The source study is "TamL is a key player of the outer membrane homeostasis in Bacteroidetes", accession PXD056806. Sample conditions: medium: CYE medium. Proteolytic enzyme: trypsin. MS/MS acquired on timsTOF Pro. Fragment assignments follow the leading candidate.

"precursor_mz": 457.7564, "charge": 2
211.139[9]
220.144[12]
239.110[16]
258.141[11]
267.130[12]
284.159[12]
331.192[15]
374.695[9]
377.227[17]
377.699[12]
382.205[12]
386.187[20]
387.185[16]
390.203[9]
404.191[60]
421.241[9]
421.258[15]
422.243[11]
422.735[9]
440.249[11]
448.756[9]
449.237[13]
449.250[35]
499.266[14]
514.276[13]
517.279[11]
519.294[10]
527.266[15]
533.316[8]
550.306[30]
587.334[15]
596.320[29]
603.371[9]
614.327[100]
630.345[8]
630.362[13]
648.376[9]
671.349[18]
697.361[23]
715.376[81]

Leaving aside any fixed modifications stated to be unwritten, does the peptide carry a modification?
No, nothing to report.

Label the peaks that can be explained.
267.130 [y_2] | 284.159 [b_3-NH3] | 386.187 [y_3-H2O] | 404.191 [y_3] | 422.243 [y_7^2] | 448.756 [prec-H2O^2] | 449.250 [prec-NH3^2] | 499.266 [y_4-H2O] | 517.279 [y_4] | 596.320 [y_5-H2O] | 614.327 [y_5] | 630.362 [b_6-H2O] | 648.376 [b_6] | 697.361 [y_6-H2O] | 715.376 [y_6]

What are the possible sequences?
1. AKTPLHTF | 99%

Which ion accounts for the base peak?
m/z 614.327 is due to y_5, that is, the last 5 residues (PLHTF), charge 1+.

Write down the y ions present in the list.
y2, y3, y4, y5, y6 and y7.